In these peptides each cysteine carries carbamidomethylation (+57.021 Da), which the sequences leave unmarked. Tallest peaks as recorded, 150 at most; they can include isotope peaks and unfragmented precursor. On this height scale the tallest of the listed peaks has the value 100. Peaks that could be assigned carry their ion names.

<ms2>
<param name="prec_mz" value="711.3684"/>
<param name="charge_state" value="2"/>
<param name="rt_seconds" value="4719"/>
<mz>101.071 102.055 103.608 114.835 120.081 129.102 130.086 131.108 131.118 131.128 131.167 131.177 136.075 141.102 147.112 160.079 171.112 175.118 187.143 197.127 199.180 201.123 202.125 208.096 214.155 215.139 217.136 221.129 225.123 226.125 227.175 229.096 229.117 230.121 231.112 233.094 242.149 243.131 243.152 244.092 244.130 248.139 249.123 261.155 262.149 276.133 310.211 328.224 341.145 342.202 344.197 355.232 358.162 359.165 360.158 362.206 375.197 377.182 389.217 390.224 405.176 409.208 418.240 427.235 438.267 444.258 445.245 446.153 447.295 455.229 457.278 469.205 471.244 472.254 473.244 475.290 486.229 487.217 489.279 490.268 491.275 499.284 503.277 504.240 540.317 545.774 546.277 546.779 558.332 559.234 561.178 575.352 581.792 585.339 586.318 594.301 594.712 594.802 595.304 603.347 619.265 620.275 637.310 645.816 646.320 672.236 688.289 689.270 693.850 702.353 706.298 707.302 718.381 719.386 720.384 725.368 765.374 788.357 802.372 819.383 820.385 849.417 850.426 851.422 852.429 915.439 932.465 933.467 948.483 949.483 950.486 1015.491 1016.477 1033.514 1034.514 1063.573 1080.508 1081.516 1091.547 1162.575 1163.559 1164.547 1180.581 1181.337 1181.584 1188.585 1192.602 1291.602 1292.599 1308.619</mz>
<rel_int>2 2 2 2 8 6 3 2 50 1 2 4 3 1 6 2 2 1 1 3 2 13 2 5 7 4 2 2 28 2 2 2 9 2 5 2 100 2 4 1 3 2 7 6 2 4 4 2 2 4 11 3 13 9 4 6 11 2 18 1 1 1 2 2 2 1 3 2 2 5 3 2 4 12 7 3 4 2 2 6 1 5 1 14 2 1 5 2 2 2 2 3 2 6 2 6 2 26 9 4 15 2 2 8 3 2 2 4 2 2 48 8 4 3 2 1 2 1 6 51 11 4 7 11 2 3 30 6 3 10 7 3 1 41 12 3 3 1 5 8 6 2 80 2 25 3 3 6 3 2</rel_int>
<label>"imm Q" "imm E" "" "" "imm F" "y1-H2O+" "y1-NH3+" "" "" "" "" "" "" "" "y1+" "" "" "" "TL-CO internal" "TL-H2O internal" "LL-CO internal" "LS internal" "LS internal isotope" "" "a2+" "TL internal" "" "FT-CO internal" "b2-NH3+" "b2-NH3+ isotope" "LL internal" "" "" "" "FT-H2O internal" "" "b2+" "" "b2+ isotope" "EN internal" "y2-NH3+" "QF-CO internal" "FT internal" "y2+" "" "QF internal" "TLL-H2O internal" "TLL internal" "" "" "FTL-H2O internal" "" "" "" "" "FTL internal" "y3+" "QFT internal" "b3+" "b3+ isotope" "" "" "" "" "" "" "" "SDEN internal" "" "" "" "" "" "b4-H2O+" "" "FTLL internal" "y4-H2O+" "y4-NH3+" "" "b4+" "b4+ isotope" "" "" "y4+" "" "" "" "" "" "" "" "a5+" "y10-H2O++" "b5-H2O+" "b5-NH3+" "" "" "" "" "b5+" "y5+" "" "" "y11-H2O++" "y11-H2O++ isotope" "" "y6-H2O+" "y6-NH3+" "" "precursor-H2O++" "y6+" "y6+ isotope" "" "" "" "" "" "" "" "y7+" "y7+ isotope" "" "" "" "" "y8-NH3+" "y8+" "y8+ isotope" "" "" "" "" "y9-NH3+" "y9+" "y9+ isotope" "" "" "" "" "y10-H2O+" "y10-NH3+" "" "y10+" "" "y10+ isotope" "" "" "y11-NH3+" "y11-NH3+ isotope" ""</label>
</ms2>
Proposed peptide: LQFTLLSDENNK [0.99]
Precursor error: +1.7 ppm
Explained intensity: 68%
From protein: thioredoxin-dependent peroxiredoxin (AXG93_4368s2330, A0A176VZF9)
Organism: Marchantia polymorpha
Measured neutral mass: 1420.722 Da
Order not fixed by the main ion series: L1-Q2
Further peaks fit a co-eluting peptide: DIELVMTQAGVSR, 2+, precursor 709.87. Ions: 175.118 = y1+ | 229.117 = b2+ | 262.149 = y2+ | 358.162 = b3+ | 418.240 = y4+ | 471.244 = b4+ | 489.279 = y5+ | 718.381 = y7+ | 849.417 = y8+

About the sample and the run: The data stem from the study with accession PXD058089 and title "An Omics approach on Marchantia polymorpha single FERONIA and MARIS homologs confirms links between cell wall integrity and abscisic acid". Origin (species): Marchantia polymorpha. The study compares Marchantia polymorpha knock-down mutants of the FERONIA homolog (Mpfer-1) and the MARIS homolog (Mpmri-1) with wild-type Tak-1 and Tak-2 by transcriptomics and proteomics. It asks how these cell wall integrity components regulate defense and abscisic acid responses. Sample details: run type: fraction series; material: thallus with rhizoids; pooled conditions: Tak-1, Tak-2, Mpfer-1, Mpmri-1; extract: strong cation exchange fractionation; fraction: SCX fraction 5. Protease for the digest: trypsin. The peptide ions were fragmented by HCD; the mass spectrometer was Q Exactive Plus.